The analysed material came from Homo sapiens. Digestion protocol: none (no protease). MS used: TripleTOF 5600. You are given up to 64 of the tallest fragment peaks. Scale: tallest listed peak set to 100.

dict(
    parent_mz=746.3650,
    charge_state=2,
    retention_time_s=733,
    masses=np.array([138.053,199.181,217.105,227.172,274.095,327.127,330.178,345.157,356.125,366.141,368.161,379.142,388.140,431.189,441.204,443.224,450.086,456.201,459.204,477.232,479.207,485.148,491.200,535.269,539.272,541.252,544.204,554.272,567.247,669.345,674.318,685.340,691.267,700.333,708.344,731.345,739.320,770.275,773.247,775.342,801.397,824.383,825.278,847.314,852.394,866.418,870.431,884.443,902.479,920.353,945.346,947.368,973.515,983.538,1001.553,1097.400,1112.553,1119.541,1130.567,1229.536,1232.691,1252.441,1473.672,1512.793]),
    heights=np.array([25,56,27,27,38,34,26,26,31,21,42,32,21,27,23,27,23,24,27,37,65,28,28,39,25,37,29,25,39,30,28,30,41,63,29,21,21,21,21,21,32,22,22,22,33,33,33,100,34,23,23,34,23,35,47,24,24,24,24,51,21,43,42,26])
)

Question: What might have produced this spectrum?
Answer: IITDEQTTVEQQS
Est. probability: 0.99

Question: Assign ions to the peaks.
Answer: 884.443 = b8-H2O, 700.333 = b6, 199.181 = a2, 1001.553 = b9, 983.538 = b9-H2O, 902.479 = b8, 801.397 = b7, 491.200 = y4, 674.318 = y6-NH3, 459.204 = internal ITDE, 227.172 = b2, 554.272 = b5-H2O, 1130.567 = b10, 1112.553 = b10-H2O, 973.515 = a9, 775.342 = y7-NH3

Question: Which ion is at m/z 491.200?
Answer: m/z: 491.200 | Ion: y4 | Description: the last 4 residues (EQQS), charge 1+

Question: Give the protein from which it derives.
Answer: Transmembrane protein 237 (TMEM237, Q96Q45), residues 152 to 164.